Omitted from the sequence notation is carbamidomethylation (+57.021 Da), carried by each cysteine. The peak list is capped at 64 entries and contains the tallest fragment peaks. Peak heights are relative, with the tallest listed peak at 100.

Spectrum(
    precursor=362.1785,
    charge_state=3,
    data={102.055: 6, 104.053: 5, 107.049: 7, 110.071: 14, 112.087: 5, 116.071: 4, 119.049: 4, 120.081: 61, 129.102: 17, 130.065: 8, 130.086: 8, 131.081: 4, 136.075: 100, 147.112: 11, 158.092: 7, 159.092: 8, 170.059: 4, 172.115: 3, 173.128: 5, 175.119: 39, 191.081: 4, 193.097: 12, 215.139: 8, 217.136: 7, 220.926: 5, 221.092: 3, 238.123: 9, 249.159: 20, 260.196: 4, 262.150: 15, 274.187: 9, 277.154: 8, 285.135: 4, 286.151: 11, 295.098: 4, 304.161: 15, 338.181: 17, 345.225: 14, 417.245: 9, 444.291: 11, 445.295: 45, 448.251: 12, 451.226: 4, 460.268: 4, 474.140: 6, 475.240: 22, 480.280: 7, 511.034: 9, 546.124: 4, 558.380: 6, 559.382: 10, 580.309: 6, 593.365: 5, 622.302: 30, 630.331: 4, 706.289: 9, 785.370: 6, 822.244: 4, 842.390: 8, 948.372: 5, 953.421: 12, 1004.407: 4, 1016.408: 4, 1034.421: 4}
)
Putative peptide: LEGYFHYR
Reliability: 99%
Elemental formula: C52H69N13O13 | Monoisotopic mass: 1083.5138 Da | Precursor mass error: -0.1 ppm | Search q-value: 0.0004 | Measured neutral mass: 1083.514 Da | Order not shown by the fragments: L1-E2
Matched peaks:
136.08	imm. Y
120.08	imm. F
175.12	y1
622.30	y4
475.24	y3
338.18	y2
110.07	imm. H
193.10	internal GY-CO
953.42	y7-H2O
238.12	y3^2
215.14	a2
842.39	y6
158.09	y1-NH3
785.37	y5
102.06	imm. E
112.09	imm. R-NH3
285.14	internal FH
221.09	internal GY

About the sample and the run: Proteolytic enzyme: trypsin. The software merged each recognised isotope cluster into one peak at charge 1.